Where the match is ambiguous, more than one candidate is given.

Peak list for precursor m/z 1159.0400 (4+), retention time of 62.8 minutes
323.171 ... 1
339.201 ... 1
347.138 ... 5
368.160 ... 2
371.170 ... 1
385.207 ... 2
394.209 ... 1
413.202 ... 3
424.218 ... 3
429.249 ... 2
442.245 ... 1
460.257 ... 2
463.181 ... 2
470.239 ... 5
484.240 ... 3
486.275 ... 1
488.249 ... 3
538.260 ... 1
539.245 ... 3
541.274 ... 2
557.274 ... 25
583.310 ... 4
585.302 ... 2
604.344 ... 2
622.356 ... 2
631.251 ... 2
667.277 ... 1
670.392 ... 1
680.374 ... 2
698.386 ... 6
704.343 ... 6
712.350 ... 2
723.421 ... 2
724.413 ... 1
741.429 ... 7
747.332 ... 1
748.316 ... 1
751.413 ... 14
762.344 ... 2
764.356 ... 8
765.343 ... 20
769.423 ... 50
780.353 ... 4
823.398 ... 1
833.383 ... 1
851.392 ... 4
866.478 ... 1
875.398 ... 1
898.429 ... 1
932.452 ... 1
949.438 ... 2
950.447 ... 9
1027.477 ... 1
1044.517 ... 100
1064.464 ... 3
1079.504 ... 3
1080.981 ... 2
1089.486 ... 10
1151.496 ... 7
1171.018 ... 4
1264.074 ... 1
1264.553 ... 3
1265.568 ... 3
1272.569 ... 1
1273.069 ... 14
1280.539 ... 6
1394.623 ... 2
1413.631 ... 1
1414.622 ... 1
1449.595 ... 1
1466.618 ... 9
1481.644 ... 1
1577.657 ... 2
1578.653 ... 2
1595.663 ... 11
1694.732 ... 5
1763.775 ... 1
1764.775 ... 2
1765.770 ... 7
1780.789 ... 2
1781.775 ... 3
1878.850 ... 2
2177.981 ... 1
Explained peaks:
| m/z | ion |
|---|---|
| 424.22 | y3 |
| 538.26 | y4 |
| 764.36 | y6 |
| 949.44 | y8 |
| 1764.78 | y15 |
| 1272.57 | y22²⁺ |
| 875.40 | b15²⁺ |
| 747.33 | y6-NH3 |
| 1577.66 | y13-NH3 |
| 1578.65 | y13-NH3 isotope |
Match: PSQEEM(+15.99)TKNQVSLTC(+57.02)LVKGFYPSDIAVEWESNGQPENNYK
Estimated probability: 0.60

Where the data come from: The sample was prepared from Homo sapiens. Conditions of this sample: material: serum antibodies; extract: desmoglein affinity column unbound fraction; method: LC-MS/MS, Q Exactive Plus. Frag. method: HCD.